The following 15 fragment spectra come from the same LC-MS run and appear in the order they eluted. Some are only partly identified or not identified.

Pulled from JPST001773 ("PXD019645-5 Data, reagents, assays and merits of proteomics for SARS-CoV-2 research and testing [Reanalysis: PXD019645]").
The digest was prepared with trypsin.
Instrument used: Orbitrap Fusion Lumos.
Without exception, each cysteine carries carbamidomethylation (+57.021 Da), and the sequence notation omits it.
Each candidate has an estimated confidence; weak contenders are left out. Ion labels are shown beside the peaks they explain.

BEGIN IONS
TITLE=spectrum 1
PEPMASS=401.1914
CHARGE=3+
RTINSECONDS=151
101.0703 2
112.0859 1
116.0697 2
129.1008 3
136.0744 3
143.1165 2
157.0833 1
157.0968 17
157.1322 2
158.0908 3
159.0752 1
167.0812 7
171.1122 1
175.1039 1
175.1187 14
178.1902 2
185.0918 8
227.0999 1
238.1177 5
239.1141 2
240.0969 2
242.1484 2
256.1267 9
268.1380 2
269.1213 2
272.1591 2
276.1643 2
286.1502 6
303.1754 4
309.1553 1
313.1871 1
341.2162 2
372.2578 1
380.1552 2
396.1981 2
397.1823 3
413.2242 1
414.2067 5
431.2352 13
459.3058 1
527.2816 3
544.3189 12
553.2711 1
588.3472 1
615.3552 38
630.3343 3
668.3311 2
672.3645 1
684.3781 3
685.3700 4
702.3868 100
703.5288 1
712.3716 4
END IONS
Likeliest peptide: none found

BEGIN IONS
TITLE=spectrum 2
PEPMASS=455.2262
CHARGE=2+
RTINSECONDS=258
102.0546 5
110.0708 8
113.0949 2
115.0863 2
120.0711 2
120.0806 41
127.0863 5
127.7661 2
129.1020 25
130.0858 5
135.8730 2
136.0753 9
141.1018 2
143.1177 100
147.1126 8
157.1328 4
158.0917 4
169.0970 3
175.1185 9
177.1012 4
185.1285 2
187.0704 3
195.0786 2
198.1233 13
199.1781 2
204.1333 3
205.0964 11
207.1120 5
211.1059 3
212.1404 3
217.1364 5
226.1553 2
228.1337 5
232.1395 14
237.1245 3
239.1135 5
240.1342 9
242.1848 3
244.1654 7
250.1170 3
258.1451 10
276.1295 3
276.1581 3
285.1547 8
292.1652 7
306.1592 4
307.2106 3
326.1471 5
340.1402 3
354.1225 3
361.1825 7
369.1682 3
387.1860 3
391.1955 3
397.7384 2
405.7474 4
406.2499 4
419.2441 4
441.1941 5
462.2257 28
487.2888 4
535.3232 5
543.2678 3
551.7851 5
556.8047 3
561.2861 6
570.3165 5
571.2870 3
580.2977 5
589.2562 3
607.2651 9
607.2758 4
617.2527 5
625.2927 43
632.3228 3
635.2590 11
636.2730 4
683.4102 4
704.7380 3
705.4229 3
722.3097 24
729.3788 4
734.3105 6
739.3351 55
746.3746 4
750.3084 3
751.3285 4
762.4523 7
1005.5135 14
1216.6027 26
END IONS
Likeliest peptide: no peptide assigned

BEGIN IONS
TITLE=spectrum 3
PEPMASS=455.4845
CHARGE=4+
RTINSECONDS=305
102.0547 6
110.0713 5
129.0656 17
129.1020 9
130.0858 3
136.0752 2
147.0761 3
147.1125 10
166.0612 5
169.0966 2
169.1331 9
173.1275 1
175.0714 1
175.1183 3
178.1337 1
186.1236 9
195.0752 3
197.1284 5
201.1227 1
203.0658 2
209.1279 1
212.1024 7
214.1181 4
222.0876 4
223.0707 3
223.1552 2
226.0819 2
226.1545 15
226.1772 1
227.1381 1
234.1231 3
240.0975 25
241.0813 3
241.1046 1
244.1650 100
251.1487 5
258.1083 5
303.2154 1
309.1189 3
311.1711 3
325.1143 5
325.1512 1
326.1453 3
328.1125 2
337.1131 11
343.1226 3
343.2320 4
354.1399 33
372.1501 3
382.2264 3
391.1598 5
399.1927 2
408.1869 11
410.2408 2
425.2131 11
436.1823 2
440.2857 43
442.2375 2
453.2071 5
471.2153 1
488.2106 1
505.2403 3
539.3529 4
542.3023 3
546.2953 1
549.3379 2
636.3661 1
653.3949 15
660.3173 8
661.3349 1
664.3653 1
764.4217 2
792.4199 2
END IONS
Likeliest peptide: no reliable match

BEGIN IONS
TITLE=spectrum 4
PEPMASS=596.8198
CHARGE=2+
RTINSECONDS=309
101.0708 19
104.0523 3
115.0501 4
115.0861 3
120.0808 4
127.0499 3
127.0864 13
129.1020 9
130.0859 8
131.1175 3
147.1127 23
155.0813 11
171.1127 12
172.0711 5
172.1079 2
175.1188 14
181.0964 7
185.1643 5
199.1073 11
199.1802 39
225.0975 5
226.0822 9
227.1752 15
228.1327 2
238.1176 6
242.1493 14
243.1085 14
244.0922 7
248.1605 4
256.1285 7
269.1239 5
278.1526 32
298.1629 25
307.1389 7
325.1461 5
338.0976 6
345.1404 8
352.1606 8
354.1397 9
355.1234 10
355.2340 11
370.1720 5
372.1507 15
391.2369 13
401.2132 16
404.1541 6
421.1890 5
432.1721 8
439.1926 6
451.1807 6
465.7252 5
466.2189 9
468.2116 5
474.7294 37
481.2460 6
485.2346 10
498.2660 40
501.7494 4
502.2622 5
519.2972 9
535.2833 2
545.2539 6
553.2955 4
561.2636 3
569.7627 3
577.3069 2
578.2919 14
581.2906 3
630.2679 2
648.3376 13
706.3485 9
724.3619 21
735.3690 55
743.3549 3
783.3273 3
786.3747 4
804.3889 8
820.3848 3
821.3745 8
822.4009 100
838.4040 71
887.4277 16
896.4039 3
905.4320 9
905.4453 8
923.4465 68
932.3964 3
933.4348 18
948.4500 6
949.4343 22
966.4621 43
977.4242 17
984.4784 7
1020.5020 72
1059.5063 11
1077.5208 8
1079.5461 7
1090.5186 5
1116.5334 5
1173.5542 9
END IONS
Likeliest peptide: no peptide assigned

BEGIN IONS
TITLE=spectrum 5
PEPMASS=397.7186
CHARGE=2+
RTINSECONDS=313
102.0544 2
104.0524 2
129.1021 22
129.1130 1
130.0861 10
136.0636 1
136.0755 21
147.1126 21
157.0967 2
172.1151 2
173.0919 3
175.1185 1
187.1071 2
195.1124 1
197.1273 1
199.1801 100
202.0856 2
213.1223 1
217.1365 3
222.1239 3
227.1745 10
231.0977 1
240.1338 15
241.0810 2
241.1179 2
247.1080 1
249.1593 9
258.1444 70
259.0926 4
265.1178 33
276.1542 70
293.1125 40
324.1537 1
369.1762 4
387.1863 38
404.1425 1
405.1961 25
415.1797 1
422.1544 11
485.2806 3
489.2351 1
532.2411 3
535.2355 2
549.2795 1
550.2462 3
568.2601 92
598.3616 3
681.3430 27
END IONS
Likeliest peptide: unidentified

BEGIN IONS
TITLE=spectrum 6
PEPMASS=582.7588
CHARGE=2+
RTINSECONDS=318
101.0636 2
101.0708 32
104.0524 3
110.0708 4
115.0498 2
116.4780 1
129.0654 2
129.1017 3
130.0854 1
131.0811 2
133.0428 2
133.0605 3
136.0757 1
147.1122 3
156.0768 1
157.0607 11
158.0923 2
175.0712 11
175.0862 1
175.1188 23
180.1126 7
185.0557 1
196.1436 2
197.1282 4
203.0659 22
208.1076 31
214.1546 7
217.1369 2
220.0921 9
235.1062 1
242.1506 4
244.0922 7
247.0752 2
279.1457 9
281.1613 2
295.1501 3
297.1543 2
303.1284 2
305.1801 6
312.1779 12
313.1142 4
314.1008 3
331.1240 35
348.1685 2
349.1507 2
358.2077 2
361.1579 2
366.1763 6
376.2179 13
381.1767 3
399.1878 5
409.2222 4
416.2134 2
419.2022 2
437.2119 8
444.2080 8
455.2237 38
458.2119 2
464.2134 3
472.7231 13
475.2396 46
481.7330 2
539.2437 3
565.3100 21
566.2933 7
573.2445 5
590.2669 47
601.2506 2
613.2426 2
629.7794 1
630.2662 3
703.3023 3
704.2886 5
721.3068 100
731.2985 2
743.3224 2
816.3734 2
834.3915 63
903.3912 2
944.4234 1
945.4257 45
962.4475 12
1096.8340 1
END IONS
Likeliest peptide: unidentified

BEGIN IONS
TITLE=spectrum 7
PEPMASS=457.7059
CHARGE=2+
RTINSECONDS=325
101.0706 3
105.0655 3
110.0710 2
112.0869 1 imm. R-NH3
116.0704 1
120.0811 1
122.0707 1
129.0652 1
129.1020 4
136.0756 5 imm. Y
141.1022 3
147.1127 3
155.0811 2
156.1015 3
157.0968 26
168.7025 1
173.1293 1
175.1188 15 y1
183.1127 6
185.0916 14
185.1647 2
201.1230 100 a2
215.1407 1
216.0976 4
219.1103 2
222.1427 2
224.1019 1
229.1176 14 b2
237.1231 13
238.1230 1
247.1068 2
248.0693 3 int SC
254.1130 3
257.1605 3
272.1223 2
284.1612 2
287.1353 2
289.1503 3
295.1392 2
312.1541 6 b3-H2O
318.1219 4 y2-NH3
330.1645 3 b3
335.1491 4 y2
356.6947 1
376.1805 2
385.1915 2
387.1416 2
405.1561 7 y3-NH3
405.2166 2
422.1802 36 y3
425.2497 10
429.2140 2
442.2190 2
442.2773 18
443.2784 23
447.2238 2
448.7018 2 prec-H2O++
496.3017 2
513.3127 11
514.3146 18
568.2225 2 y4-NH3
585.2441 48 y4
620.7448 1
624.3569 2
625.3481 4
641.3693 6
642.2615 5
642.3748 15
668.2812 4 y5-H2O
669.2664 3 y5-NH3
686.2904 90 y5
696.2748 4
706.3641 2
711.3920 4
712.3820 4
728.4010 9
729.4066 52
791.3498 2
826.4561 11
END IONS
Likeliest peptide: DLTYSCR
ID confidence: secure, 99%
PTMs: only the fixed ones

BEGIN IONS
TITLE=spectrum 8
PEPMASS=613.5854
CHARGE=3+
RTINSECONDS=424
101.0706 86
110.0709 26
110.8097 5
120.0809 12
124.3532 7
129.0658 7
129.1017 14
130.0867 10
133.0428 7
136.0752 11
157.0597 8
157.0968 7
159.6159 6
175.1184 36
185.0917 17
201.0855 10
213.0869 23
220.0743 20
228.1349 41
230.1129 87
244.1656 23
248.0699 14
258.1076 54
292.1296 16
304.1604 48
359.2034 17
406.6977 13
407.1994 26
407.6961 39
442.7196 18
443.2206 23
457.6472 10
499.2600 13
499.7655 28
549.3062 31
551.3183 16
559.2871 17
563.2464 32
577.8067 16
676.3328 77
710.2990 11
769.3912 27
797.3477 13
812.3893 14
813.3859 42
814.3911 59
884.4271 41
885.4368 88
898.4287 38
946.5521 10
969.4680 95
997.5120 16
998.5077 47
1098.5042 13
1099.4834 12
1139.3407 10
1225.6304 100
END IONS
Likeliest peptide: no peptide assigned

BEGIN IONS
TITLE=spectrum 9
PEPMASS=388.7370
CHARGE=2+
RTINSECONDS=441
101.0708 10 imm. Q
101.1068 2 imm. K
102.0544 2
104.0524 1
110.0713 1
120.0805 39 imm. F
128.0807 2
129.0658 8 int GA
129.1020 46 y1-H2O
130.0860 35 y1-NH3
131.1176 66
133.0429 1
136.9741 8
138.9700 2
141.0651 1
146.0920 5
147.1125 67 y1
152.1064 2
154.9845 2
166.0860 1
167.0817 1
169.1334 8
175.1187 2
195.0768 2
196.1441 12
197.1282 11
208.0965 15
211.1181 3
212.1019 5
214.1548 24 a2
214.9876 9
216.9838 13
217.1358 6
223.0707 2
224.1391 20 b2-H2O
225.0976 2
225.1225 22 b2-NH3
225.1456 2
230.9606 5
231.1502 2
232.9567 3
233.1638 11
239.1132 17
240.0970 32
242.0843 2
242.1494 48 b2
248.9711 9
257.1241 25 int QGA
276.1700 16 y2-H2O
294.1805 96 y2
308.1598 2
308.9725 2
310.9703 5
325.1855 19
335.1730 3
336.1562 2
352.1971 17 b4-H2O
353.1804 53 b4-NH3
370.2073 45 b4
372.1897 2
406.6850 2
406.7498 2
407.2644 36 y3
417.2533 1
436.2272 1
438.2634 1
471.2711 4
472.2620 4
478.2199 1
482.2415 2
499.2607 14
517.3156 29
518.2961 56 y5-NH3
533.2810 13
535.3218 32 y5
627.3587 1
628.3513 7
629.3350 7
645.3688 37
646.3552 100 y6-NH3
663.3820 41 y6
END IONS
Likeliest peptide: IQGALFK
ID confidence: favoured, 65%
Next best: another sequence or form - outside chance, 35%

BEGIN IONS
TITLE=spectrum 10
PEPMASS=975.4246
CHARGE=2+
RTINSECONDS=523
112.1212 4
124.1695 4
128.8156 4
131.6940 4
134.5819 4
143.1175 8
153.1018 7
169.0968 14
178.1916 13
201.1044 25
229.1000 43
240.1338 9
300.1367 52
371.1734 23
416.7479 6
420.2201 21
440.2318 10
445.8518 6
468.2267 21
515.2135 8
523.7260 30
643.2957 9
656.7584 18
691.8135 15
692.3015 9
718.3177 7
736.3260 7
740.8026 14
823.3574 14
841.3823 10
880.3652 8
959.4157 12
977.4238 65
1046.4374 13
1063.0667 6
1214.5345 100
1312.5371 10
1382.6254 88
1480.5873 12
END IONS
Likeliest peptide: none found

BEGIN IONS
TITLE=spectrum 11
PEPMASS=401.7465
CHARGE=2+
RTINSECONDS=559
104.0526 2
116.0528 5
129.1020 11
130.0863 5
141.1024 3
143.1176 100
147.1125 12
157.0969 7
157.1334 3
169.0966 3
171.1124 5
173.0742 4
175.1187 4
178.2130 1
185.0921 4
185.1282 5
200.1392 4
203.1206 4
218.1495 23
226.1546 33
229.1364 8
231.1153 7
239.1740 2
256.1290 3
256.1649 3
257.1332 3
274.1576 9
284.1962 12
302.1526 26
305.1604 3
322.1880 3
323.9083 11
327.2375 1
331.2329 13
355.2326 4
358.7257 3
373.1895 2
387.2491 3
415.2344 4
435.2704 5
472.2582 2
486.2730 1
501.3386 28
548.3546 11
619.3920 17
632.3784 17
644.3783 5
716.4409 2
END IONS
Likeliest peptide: no peptide assigned

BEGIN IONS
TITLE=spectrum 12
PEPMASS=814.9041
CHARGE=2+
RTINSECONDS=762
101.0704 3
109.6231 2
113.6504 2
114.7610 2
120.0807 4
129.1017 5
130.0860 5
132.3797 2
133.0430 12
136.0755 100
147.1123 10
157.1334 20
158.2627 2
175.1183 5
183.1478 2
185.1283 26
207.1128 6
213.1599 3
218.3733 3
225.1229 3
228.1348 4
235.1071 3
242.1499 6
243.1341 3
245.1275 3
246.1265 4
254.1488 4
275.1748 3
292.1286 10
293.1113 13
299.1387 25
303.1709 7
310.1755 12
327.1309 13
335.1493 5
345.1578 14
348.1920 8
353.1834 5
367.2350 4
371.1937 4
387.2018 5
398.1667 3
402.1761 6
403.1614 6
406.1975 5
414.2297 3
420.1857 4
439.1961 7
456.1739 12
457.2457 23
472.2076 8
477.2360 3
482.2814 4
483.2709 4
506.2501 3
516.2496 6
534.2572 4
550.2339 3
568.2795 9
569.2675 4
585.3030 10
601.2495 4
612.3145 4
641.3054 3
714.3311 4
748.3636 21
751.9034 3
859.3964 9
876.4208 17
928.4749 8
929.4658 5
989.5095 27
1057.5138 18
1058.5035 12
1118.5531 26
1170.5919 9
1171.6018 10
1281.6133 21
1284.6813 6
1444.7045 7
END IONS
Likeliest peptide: unidentified

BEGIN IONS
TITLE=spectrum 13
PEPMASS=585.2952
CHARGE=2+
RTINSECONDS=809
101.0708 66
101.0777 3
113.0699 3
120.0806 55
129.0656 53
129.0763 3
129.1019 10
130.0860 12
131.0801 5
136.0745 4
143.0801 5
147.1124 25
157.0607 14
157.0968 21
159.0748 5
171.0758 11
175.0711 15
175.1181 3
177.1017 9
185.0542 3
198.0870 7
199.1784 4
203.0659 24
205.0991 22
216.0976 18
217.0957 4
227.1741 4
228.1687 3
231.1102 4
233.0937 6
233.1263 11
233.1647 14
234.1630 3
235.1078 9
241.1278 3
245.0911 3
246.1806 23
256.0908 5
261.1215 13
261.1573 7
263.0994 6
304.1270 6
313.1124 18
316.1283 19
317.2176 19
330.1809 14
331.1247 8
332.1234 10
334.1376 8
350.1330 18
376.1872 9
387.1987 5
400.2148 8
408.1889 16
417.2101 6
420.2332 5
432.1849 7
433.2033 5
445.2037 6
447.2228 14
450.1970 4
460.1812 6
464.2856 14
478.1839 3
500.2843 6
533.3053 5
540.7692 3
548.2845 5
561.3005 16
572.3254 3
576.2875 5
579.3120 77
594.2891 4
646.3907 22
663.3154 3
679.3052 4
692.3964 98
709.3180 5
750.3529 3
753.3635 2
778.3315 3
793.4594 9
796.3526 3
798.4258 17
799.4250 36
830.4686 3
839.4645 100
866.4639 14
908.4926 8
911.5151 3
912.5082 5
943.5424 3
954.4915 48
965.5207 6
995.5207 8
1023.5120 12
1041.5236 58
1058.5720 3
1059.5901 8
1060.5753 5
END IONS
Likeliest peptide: unidentified

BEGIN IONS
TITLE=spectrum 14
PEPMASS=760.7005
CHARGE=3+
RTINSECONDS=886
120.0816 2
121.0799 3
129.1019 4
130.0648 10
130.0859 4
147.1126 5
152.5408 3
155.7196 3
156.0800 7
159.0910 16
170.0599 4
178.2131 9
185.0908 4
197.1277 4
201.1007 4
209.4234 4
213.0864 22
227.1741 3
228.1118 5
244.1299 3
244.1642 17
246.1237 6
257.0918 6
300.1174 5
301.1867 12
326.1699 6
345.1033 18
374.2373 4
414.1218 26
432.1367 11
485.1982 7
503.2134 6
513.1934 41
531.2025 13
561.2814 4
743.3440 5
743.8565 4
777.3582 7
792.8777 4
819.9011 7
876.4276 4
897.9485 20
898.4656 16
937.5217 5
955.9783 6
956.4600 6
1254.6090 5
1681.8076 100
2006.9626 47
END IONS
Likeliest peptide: unidentified

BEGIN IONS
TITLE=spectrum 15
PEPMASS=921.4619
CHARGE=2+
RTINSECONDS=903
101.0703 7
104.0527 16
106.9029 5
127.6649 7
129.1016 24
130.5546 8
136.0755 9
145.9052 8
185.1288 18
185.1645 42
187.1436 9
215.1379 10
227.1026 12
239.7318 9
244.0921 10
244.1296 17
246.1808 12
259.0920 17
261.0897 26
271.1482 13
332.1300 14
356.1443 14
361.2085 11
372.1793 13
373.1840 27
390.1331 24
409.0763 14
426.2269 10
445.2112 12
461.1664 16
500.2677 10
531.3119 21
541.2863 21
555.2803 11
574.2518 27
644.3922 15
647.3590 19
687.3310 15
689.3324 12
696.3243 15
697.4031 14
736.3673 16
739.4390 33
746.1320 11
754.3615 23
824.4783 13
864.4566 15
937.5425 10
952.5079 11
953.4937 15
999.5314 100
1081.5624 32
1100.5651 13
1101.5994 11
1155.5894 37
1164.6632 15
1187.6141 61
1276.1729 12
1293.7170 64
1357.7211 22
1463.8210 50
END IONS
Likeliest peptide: unknown